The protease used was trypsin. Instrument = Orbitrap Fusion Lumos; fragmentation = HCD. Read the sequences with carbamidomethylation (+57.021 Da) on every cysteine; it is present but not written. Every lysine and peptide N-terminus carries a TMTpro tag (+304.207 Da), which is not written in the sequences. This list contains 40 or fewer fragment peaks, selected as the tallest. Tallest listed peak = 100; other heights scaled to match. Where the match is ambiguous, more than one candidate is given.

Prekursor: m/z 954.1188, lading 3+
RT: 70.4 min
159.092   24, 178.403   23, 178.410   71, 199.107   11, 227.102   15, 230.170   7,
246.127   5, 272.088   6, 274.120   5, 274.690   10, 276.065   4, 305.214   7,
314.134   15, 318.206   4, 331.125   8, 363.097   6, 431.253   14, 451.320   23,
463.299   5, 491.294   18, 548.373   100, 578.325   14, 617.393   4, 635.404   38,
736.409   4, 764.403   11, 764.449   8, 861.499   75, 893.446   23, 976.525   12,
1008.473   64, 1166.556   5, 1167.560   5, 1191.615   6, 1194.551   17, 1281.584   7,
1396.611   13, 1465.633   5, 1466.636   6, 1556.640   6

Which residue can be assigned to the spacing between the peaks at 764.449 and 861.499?
The gap equals 97.050 and corresponds to proline (P), which has a residue mass of 97.053.

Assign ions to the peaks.
451.320 -> y1, 548.373 -> y2, 274.690 -> y2^2, 635.404 -> y3, 318.206 -> y3^2, 764.449 -> y4, 861.499 -> y5, 431.253 -> y5^2, 976.525 -> y6, 1191.615 -> y8, 491.294 -> b1, 578.325 -> b2, 764.403 -> b3, 893.446 -> b4, 1008.473 -> b5, 1194.551 -> b6, 1281.584 -> b7, 1396.611 -> b8, 1556.640 -> b9, 617.393 -> y3-H2O, 463.299 -> a1, 736.409 -> a3, 1166.556 -> a6, 199.107 -> internal PE-CO, 227.102 -> internal PE, 274.120 -> internal SW, 276.065 -> internal DC, 314.134 -> internal PES, 331.125 -> internal SQD, 363.097 -> internal SDC, 159.092 -> imm. W, 305.214 -> cleaved tag, 1167.560 -> a6+i

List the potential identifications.
WSWEDWSDCLSQDPESPK
Chance of being right: 99%